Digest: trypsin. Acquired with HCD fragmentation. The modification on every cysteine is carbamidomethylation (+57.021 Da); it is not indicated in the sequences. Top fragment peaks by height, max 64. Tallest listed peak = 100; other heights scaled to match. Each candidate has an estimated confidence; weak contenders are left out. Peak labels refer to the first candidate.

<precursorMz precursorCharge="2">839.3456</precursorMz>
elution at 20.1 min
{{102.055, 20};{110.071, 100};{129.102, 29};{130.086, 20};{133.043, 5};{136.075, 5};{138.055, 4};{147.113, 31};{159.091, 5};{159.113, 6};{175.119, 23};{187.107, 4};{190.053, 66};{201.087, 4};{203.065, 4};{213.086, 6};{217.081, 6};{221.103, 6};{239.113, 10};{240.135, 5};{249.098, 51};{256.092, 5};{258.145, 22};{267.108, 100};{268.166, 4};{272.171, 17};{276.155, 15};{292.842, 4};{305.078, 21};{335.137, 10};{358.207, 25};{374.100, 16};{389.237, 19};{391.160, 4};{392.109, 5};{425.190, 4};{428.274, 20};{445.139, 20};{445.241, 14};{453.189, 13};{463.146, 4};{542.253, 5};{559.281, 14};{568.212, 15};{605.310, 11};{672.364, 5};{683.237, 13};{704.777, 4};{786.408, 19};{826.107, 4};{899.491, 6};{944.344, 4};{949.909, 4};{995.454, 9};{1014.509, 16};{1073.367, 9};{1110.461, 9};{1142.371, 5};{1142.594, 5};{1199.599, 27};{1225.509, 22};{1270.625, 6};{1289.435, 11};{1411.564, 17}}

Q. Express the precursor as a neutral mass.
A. 1676.677 Da, obtained as 2 × (m/z − 1.00728).

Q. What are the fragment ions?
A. 147.113 (y1 +K); 276.155 (y2 +E); 389.237 (y3 +L); 605.310 (y5 +SE); 995.454 (y9); 1110.461 (y10 +D); 1225.509 (y11 +D); 1411.564 (y12 +W); 267.108 (b2 +(ac)-SH); 453.189 (b3 +W); 568.212 (b4 +D); 683.237 (b5 +D); 1073.367 (b9); 1289.435 (b11 +SE); 129.102 (y1-H2O); 130.086 (y1-NH3); 258.145 (y2-H2O); 249.098 (b2-H2O); 102.055 (a1); 239.113 (a2); 425.190 (a3); 203.065 (int. DS); 217.081 (int. SE); 110.071 (imm. H); 159.091 (imm. W)

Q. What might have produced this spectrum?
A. (ac)-SHWDDSTSDSELEK
Confidence: near certain, 99%

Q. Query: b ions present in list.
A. b2, b3, b4, b5, b9 and b11.

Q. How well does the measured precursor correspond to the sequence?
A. m/z (calc) = 839.3474; error = -2.1 ppm.

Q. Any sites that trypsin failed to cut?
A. There are none.